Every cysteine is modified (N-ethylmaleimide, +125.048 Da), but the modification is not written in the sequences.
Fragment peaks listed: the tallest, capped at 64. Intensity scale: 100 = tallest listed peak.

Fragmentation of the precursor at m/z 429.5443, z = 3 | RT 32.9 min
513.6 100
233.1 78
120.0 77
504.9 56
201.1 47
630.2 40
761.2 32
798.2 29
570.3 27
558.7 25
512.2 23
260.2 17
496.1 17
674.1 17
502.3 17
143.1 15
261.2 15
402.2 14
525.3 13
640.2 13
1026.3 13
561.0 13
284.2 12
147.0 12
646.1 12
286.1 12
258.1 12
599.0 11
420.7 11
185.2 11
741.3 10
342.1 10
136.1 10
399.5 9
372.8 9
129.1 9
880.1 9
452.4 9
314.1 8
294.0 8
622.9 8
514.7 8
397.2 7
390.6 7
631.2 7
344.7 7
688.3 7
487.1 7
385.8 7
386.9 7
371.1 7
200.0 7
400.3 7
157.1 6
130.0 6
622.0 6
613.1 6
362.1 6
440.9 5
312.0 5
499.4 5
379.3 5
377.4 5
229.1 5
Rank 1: FICGTQDLHK [weak]; else FICGTQDIHK [very weak]
Leucine and isoleucine cannot be told apart here.
Observed mass: 1285.611 Da
Fragment assignments under the best match:
mz,ion
120.0,F immonium
129.1,y1-H2O
147.0,y1
233.1,a2
284.2,y2
362.1,y6-H2O 2+
371.1,y6 2+
390.6,y7-H2O 2+
397.2,y3
399.5,y7 2+
502.3,b8 2+
504.9,y8-H2O 2+
512.2,y4
513.6,y8 2+
570.3,y9 2+
640.2,y5
741.3,y6
798.2,y7
1026.3,y8

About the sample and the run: Protease used: trypsin. Data were collected with HCD fragmentation on Orbitrap Fusion Lumos. Fragment tolerance: 0.5 m/z.